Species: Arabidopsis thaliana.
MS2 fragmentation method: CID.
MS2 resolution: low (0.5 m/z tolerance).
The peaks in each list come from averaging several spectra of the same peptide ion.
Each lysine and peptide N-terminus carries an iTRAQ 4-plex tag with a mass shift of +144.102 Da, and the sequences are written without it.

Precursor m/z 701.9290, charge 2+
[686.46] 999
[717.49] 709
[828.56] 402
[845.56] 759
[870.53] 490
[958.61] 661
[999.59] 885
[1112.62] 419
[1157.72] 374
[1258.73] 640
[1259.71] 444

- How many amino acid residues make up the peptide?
  Residues: 10.

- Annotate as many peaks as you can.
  [(686.46, "b5"), (717.49, "y5"), (845.56, "y6"), (870.53, "b7"), (958.61, "y7"), (999.59, "b8"), (1112.62, "b9"), (1157.72, "y9")]

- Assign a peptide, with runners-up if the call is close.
  TAQLQLAEIK - 99%

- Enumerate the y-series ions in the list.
  y5, y6, y7 and y9.

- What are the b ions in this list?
  b5, b7, b8 and b9.

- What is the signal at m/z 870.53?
  m/z 870.53, ion b7, the first 7 residues (TAQLQLA), charge 1+.